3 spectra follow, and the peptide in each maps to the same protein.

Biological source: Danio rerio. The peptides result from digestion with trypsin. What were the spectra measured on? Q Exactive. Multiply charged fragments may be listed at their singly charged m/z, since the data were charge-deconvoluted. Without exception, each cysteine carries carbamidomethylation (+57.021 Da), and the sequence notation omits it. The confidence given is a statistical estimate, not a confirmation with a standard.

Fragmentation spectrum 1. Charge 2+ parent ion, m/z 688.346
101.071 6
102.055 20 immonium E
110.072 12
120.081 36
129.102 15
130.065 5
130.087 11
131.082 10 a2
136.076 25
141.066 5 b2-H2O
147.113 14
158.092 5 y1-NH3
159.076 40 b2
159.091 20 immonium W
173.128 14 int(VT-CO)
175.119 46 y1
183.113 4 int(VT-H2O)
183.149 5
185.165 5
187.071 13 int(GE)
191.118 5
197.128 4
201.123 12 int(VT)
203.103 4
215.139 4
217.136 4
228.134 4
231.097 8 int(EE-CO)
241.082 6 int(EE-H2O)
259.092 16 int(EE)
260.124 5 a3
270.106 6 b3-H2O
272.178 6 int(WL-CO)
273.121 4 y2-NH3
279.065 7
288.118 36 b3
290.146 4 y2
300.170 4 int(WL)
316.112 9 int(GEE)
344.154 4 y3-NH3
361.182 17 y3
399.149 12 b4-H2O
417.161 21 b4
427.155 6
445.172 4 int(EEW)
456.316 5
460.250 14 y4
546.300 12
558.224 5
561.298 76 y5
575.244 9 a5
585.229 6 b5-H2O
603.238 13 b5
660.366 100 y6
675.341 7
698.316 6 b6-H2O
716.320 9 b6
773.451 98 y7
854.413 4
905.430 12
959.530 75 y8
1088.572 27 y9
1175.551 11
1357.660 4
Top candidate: TGEEWLVTVADR
Match probability: 99%

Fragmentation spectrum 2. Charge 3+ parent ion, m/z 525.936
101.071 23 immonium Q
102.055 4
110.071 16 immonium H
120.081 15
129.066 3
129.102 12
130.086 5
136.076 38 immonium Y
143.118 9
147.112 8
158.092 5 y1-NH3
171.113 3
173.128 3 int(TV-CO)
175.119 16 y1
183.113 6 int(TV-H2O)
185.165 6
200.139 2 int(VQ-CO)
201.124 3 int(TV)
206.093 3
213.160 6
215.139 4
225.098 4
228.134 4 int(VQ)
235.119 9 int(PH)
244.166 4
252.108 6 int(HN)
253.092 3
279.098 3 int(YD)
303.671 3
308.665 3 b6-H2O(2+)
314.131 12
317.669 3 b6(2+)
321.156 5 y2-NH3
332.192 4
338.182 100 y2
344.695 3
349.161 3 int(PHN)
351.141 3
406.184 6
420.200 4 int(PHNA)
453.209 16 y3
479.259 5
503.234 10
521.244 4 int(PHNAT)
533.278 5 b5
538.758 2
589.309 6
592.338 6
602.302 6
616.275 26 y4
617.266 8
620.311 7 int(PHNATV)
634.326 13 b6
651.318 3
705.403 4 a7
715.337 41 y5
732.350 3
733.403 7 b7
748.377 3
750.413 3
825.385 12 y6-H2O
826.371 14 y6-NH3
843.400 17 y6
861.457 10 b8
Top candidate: IPHNATVQVYDYR
Match probability: 99%

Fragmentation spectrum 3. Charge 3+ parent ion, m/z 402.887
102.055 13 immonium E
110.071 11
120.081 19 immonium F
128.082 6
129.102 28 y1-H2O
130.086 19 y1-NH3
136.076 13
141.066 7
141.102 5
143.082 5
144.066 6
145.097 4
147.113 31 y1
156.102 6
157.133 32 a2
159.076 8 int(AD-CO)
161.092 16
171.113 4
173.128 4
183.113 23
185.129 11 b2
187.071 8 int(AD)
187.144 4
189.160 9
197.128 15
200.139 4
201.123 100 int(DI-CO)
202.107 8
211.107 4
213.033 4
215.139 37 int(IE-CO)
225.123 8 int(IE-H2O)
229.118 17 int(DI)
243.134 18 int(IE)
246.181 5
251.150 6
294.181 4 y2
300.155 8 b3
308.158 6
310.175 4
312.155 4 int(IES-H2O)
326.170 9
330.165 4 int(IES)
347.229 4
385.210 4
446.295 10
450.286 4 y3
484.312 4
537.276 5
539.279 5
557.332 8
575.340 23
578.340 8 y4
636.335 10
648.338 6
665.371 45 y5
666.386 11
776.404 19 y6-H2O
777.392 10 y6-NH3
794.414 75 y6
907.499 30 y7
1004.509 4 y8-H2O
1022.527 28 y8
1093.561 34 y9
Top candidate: LADIESQRFK
Match probability: 99%

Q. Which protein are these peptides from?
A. Major vault protein (mvp, Q6P3L0).

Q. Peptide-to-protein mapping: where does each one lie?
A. TGEEWLVTVADR (249-260), IPHNATVQVYDYR (476-488), LADIESQRFK (791-800).

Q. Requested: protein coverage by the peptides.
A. The peptides cover 35 of the 863 residues, i.e. 4%.